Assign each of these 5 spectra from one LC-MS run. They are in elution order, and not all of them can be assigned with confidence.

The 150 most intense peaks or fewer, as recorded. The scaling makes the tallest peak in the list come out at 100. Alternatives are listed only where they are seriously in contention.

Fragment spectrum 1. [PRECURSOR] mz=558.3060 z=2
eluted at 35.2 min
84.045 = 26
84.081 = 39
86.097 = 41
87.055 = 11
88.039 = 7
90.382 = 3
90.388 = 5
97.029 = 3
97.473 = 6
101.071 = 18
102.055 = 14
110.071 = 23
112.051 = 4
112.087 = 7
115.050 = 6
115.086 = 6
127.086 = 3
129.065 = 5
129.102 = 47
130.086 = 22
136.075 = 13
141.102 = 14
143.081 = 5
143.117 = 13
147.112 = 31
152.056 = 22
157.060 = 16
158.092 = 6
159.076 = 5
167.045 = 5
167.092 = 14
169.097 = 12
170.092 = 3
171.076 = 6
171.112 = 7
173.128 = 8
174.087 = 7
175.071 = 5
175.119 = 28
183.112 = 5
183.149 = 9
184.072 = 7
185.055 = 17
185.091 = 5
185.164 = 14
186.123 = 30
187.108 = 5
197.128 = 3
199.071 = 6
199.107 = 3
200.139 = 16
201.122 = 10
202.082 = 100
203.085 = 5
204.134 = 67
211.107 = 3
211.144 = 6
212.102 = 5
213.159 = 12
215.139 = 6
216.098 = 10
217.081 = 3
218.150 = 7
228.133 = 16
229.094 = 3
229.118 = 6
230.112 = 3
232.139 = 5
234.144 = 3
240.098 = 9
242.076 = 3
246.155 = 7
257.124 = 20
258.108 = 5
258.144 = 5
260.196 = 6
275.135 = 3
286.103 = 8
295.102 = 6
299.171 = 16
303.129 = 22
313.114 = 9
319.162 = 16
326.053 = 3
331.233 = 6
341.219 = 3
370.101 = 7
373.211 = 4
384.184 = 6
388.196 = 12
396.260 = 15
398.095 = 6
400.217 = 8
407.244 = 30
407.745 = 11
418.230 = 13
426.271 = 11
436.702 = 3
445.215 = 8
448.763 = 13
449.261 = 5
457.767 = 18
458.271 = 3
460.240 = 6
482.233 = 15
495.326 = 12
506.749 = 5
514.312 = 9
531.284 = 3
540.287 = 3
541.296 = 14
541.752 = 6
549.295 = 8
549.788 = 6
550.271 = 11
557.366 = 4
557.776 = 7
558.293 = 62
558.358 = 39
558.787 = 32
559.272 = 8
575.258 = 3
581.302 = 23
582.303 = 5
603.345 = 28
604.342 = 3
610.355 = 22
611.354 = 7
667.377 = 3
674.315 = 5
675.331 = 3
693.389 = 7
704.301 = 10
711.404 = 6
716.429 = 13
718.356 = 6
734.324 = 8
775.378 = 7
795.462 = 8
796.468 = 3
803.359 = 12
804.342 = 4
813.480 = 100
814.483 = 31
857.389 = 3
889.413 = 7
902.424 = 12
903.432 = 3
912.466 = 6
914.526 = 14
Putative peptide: SNTPIK(+57.02)VDGK [90%]
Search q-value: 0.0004
Measured neutral mass: 1114.597 Da
Interpreted peaks:
ion	m/z
imm. K-NH3	84.081
imm. L/I	86.097
imm. N	87.055
imm. D	88.039
y1-H2O+	129.102
y1-NH3+	130.086
y1+	147.112
internal-TP-CO	171.112
a2+	174.087
internal-PI-CO	183.149
b2-H2O+	184.072
b2-NH3+	185.055
y2-H2O+	186.123
y2-NH3+	187.108
internal-TP	199.107
b2+	202.082
b2+ isotope	203.085
y2+	204.134
internal-PI	211.144
internal-NT	216.098
a3+	275.135
b3-NH3+	286.103
b3+	303.129
y3+	319.162
internal-PIK(+57.02)	396.260
y4-H2O+	400.217
y7++	407.244
y7++ isotope	407.745
y4+	418.230
y8-H2O++	448.763
y8-H2O++ isotope	449.261
y8++	457.767
y8++ isotope	458.271
internal-PIK(+57.02)V	495.326
parent-H2O++	549.295
parent-NH3++	549.788
y5+	603.345
internal-PIK(+57.02)VD	610.355
internal-PIK(+57.02)VD isotope	611.354
internal-PIK(+57.02)VDG	667.377
y6+	716.429
y7+	813.480
y7+ isotope	814.483
y8+	914.526

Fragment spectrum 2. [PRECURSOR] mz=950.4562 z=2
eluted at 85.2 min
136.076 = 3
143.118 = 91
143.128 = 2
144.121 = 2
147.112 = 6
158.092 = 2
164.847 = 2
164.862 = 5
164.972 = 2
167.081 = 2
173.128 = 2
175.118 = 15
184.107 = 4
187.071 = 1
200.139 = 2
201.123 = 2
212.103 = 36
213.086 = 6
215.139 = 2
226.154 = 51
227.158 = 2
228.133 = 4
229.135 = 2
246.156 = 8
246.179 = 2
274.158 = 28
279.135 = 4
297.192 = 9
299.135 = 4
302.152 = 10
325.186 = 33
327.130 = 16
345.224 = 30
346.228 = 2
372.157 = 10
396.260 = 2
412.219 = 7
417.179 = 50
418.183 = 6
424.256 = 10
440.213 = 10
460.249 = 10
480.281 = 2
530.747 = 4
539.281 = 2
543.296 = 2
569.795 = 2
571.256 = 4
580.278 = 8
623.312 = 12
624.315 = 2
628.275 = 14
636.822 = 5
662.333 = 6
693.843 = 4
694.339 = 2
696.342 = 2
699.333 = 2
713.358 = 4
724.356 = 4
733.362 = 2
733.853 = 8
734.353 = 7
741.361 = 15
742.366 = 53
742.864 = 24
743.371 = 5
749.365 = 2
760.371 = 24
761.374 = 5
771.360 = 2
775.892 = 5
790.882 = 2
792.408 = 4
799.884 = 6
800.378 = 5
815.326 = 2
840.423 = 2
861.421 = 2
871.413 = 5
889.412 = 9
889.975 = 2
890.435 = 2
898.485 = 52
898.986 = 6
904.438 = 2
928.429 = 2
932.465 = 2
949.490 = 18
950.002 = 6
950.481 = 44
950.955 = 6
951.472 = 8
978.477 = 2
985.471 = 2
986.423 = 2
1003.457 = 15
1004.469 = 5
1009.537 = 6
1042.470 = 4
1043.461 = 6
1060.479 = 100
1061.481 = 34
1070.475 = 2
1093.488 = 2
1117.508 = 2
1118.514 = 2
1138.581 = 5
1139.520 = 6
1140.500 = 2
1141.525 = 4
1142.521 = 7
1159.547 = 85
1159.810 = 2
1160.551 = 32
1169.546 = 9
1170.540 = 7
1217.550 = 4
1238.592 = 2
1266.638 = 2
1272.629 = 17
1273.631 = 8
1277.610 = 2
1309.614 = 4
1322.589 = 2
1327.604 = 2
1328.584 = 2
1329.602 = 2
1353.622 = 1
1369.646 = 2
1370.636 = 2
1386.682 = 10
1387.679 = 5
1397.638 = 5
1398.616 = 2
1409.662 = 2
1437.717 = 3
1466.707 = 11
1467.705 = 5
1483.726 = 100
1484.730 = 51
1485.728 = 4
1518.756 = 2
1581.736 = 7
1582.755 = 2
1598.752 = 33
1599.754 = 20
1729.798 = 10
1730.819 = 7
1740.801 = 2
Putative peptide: (+57.02)-IMDPNIVGNEHYDVAR [90%]
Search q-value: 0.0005
Measured neutral mass: 1898.898 Da
Interpreted peaks:
ion	m/z
imm. Y	136.076
a1+	143.118
a1+ isotope	144.121
y1-NH3+	158.092
y1+	175.118
internal-PN-CO	184.107
internal-NI-CO	200.139
internal-PN	212.103
internal-DP	213.086
internal-NI	228.133
internal-NI isotope	229.135
y2+	246.156
a2+	274.158
b2+	302.152
internal-PNI	325.186
internal-DPN	327.130
y3+	345.224
y3+ isotope	346.228
b3+	417.179
b3+ isotope	418.183
internal-PNIV	424.256
internal-DPNI	440.213
y4+	460.249
y9++	530.747
y10++	580.278
y5+	623.312
y5+ isotope	624.315
b5+	628.275
y11++	636.822
y12++	693.843
y12++ isotope	694.339
y13-H2O++	733.362
y13-NH3++	733.853
y13-NH3++ isotope	734.353
b6+	741.361
y13++	742.366
y13++ isotope	742.864
y13++ 2nd isotope	743.371
y6+	760.371
y6+ isotope	761.374
y14-H2O++	790.882
y14++	799.884
y14++ isotope	800.378
b7+	840.423
y7-H2O+	871.413
y7+	889.412
y8-NH3+	986.423
y8+	1003.457
y8+ isotope	1004.469
y9-H2O+	1042.470
y9-NH3+	1043.461
y9+	1060.479
y9+ isotope	1061.481
y10-H2O+	1141.525
y10-NH3+	1142.521
y10+	1159.547
y10+ isotope	1160.551
y11+	1272.629
y11+ isotope	1273.631
y12-NH3+	1369.646
y12+	1386.682
y12+ isotope	1387.679
y13-NH3+	1466.707
y13-NH3+ isotope	1467.705
y13+	1483.726
y13+ isotope	1484.730
y13+ 2nd isotope	1485.728
y14-NH3+	1581.736
y14+	1598.752
y14+ isotope	1599.754
y15+	1729.798

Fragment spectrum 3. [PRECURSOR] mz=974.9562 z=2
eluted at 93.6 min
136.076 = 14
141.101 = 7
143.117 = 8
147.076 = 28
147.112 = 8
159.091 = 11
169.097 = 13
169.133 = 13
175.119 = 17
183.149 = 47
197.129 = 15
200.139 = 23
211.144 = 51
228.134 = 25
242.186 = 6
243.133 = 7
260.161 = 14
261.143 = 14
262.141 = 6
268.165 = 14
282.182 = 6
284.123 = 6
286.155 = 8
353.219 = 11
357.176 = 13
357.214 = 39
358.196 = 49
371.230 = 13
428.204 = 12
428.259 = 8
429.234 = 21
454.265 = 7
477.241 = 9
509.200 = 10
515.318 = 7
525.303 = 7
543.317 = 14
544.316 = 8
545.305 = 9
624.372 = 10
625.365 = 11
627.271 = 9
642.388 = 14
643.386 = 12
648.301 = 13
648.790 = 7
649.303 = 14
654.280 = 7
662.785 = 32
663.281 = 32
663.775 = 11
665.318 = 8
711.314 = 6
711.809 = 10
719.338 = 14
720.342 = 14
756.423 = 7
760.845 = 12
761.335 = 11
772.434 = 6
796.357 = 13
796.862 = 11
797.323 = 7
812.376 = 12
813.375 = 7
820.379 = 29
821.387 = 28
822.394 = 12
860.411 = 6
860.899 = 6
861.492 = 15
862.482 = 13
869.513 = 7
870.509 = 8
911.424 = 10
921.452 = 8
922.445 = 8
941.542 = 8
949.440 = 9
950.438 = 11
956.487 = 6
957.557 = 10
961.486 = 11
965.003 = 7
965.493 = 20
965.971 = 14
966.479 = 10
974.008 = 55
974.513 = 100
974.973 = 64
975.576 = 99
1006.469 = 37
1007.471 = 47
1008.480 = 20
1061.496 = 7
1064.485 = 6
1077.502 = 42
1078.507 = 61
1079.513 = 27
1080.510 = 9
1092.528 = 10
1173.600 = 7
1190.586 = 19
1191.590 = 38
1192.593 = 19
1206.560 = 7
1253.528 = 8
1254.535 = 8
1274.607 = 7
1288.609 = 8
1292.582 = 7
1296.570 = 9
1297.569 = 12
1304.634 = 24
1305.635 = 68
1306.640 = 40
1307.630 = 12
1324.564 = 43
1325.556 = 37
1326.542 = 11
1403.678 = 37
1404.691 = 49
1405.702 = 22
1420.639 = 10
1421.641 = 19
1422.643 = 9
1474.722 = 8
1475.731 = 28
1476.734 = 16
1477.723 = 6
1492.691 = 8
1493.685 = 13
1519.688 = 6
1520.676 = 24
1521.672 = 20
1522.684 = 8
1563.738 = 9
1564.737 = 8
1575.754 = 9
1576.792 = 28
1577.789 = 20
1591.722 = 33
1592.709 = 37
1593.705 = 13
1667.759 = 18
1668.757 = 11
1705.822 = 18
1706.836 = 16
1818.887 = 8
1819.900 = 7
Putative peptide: WQNVHFHC(+57.02)SGAPVAPLQ(+0.98) [75%]; alternatively WQNVHFHC(+57.02)SGAPVAPLQ picked at isotope +1 [10%]; alternatively other [15%]
Either deamidation, or the instrument picked a heavier isotope.
Measured neutral mass: 1947.898 Da
Interpreted peaks under the best match:
ion	m/z
imm. W	159.091
y2-H2O+	243.133
y2+	261.143
internal-APV	268.165
internal-APL	282.182
y3+	358.196
y4+	429.234
y6+	625.365
b10++	627.271
b5-NH3+	648.301
b11-NH3++	654.280
b11++	662.785
b11++ isotope	663.281
b5+	665.318
b12++	711.314
b13++	760.845
b14++	796.357
b14++ isotope	796.862
b6+	812.376
b6+ isotope	813.375
a7+	921.452
b7+	949.440
parent-H2O++	965.971
parent-H2O++ isotope	966.479
b10+	1253.528
b10+ isotope	1254.535
a11+	1296.570
a11+ isotope	1297.569
b11+	1324.564
b11+ isotope	1325.556
y13-H2O+	1403.678
y13-H2O+ isotope	1404.691
y13-H2O+ 2nd isotope	1405.702
b12+	1421.641
b12+ isotope	1422.643
a13+	1492.691
a13+ isotope	1493.685
b13+	1520.676
b13+ isotope	1521.672
b13+ 2nd isotope	1522.684
b14+	1591.722

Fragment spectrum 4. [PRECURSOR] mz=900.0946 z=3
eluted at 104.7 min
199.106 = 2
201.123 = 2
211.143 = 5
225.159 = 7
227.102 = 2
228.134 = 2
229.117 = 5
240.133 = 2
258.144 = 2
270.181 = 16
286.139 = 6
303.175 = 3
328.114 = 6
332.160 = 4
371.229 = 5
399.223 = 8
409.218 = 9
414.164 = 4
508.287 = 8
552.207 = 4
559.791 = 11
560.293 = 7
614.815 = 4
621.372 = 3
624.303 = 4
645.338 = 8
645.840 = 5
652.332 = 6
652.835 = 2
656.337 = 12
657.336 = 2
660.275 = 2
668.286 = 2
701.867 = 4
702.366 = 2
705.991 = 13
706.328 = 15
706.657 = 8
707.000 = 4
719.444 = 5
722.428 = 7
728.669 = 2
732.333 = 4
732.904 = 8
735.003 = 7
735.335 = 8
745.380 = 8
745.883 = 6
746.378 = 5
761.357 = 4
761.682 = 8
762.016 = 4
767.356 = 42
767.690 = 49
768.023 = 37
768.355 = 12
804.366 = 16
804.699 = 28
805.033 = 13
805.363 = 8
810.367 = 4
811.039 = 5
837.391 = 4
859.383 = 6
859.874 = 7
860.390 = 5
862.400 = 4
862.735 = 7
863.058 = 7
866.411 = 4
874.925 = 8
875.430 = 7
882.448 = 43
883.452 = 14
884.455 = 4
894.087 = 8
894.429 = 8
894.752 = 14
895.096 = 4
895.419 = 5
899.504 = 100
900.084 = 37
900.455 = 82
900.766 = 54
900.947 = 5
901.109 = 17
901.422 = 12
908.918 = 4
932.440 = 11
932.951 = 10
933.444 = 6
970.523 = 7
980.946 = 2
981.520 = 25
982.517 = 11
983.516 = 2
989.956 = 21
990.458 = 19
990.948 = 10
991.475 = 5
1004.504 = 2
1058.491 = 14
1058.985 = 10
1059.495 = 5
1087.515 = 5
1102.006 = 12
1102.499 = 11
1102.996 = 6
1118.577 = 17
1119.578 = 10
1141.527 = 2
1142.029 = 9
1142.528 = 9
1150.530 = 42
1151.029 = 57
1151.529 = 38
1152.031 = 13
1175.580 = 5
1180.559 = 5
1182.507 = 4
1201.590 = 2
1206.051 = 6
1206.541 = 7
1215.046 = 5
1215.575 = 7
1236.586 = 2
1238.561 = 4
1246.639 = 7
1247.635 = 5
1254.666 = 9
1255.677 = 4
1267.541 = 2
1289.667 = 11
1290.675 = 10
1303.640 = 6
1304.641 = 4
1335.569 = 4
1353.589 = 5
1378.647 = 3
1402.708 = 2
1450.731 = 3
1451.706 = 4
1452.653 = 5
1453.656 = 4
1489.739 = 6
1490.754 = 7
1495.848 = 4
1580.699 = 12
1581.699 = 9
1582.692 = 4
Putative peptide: unassigned
Measured neutral mass: 2697.262 Da

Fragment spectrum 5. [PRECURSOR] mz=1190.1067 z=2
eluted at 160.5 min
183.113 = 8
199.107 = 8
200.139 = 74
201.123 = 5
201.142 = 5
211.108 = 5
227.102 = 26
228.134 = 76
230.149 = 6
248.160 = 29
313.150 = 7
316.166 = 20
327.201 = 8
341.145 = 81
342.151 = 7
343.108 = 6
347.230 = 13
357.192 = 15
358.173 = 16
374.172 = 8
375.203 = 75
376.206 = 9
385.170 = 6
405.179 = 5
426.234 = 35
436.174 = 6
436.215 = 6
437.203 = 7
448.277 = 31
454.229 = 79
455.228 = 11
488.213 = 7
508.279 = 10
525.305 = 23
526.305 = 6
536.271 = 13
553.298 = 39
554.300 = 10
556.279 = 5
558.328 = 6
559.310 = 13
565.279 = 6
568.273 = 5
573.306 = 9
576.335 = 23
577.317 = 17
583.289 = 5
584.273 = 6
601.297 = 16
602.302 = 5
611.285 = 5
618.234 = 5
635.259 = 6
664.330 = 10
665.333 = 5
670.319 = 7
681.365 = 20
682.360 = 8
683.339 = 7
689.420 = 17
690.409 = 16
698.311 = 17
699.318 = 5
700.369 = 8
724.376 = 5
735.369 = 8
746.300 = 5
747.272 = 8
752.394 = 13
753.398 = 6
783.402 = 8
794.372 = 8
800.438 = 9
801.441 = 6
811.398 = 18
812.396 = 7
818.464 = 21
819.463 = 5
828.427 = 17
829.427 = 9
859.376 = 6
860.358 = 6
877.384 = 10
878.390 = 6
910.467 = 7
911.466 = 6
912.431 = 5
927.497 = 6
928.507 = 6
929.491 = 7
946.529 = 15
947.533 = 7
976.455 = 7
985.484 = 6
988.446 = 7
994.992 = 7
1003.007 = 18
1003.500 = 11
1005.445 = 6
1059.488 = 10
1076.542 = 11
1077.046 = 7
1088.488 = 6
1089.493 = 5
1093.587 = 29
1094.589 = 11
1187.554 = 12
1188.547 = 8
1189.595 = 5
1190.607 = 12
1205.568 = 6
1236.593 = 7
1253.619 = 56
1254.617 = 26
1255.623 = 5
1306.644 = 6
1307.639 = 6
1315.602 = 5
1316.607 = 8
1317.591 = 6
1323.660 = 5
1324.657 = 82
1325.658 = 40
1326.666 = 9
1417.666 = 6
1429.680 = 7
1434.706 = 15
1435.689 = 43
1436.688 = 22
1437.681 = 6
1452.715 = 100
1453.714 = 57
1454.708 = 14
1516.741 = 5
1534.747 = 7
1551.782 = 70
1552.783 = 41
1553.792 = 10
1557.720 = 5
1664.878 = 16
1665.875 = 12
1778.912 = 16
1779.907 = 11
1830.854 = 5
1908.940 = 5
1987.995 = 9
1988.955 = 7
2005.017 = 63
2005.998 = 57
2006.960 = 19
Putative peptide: NLFPENLVQAC(+57.02)FQQ(+0.98)IQTVTK [95%]
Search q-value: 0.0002
Measured neutral mass: 2378.199 Da
Interpreted peaks:
ion	m/z
internal-TV-H2O	183.113
internal-PE-CO	199.107
a2+	200.139
internal-TV	201.123
a2+ isotope	201.142
b2-NH3+	211.108
internal-PE	227.102
b2+	228.134
y2-H2O+	230.149
y2+	248.160
internal-NLV	327.201
internal-PEN	341.145
internal-PEN isotope	342.151
y3+	347.230
b3-H2O+	357.192
b3-NH3+	358.173
internal-FPE	374.172
b3+	375.203
b3+ isotope	376.206
internal-FQQ(+0.98)	405.179
y4+	448.277
internal-PENL	454.229
internal-FPEN	488.213
internal-PENLV	553.298
internal-PENLV isotope	554.300
y5-H2O+	558.328
y5-NH3+	559.310
a5+	573.306
y5+	576.335
b5-H2O+	583.289
b5-NH3+	584.273
b5+	601.297
b5+ isotope	602.302
y6+	689.420
b6-NH3+	698.311
b6-NH3+ isotope	699.318
b7-NH3+	811.398
b7-NH3+ isotope	812.396
y7+	818.464
y7+ isotope	819.463
b7+	828.427
b7+ isotope	829.427
b8-NH3+	910.467
b8-NH3+ isotope	911.466
b8+	927.497
b8+ isotope	928.507
y8-NH3+	929.491
y8+	946.529
y8+ isotope	947.533
y17++	1003.007
y17++ isotope	1003.500
y18++	1076.542
y18++ isotope	1077.046
y9+	1093.587
y9+ isotope	1094.589
y10-NH3+	1236.593
y10+	1253.619
y10+ isotope	1254.617
y10+ 2nd isotope	1255.623
y11-H2O+	1306.644
y11-NH3+	1307.639
y11+	1324.657
y11+ isotope	1325.658
y11+ 2nd isotope	1326.666
y12-H2O+	1434.706
y12-NH3+	1435.689
y12-NH3+ isotope	1436.688
y12-NH3+ 2nd isotope	1437.681
y12+	1452.715
y12+ isotope	1453.714
y12+ 2nd isotope	1454.708
y13-NH3+	1534.747
y13+	1551.782
y13+ isotope	1552.783
y13+ 2nd isotope	1553.792
y14+	1664.878
y14+ isotope	1665.875
y15+	1778.912
y15+ isotope	1779.907
y17-NH3+	1987.995
y17+	2005.017

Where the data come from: Source species: Mus musculus. Sample conditions: genotype: wild type. Enzyme: trypsin. Acquisition details: instrument Q Exactive Plus, fragmentation HCD.